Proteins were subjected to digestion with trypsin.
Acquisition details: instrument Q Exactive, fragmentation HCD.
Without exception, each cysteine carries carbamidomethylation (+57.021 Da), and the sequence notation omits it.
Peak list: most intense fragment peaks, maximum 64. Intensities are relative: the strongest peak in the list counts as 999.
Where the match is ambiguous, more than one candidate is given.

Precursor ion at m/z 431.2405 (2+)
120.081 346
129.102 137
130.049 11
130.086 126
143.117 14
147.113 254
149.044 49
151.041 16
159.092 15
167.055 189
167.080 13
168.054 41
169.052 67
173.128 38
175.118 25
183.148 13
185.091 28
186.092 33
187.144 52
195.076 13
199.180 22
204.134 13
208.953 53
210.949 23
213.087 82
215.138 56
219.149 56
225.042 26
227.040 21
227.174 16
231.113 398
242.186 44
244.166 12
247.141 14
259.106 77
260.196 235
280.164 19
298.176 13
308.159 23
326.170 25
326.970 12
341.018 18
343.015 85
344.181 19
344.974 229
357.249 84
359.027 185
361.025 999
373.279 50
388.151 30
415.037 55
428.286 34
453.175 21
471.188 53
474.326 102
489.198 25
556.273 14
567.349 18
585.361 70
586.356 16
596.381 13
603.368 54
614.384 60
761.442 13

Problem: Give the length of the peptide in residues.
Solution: Length: 7 residues.

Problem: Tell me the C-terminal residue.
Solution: Lysine, K.

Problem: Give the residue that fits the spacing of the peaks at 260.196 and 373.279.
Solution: The difference is 113.083, which corresponds to leucine or isoleucine (L/I), residue mass 113.084.

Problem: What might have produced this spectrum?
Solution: (-17.03)-QTFEILK (95%)

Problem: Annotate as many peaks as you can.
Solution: 147.113 [y1]; 260.196 [y2]; 373.279 [y3]; 213.087 [b2]; 489.198 [b4]; 129.102 [y1-18]; 130.086 [y1-17]; 242.186 [y2-18]; 195.076 [b2-18]; 471.188 [b4-18]; 185.091 [a2]; 120.081 [imm F]

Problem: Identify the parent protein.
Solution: Importin N-terminal domain-containing protein (BJF96_g10137, A0AA45AH76), residues 412 to 418 (not unique: other genes encoding it, 1).

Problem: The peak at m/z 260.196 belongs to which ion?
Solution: The annotation at m/z 260.196 is y2, which stands for the last 2 residues (LK), charge 1+.